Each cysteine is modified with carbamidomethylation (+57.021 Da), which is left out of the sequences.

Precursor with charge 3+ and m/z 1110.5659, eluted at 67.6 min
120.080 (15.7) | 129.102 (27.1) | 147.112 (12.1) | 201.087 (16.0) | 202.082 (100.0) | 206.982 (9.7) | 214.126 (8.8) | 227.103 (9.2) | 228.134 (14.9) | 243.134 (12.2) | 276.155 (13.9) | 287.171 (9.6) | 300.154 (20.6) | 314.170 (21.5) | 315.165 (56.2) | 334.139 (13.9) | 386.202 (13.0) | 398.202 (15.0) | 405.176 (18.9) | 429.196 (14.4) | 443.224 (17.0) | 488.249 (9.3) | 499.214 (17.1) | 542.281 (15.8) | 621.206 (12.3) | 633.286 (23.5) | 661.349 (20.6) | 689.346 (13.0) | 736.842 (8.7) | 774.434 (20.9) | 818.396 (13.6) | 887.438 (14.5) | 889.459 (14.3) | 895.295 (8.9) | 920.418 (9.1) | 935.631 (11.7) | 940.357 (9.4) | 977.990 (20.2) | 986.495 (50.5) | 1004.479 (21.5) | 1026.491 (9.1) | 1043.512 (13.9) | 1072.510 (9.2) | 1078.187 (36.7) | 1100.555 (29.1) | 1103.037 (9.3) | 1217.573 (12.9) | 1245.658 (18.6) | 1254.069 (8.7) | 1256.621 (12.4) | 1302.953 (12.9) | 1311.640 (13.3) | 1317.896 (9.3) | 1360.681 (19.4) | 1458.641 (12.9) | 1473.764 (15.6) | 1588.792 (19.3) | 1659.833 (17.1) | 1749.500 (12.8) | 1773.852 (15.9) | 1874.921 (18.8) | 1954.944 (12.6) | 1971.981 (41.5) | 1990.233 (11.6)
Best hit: SNLAGFEVEAIINPTNADIDLKDDLGNTLEK, probability 0.99
Mods: none | Elemental formula: C144H233N37O53 | Theoretical neutral mass: 3328.6674 Da | Bonds covered: 20 of 30 | Residues the ladder does not order: S1-N2, F6-V8, E9-I12, L21-K22, G26-L29
Ions assigned: 202.082 -> b2, 315.165 -> b3, 986.495 -> y18++, 1971.981 -> y18, 129.102 -> y1-H2O, 1004.479 -> y9, 314.170 -> int. EAI, 774.434 -> y7, 661.349 -> y6, 300.154 -> int. VEA, 977.990 -> y18-NH3++, 1360.681 -> y12, 1588.792 -> y14, 405.176 -> int. AGFE, 1874.921 -> y17, 1245.658 -> y11, 499.214 -> int. PTNAD, 1659.833 -> y15, 443.224 -> b5, 201.087 -> int. EA, 1773.852 -> y16, 120.080 -> F immonium, 1473.764 -> y13, 228.134 -> int. NL, 887.438 -> y16++, 429.196 -> int. EVEA, 889.459 -> y8, 276.155 -> y2, 1043.512 -> y19++, 334.139 -> int. GFE, 818.396 -> b8, 386.202 -> b4, 1954.944 -> y18-NH3, 1256.621 -> y23++, 243.134 -> int. LE, 147.112 -> y1, 287.171 -> a3

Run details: The specimen is from Homo sapiens. The sample: clinical group: histologically normal; time: fetal; material: testis; extract: basic reversed-phase peptide fractionation; method: basic reversed-phase fractionation, LTQ Orbitrap Elite; fraction: 09. Fragmentation technique: HCD.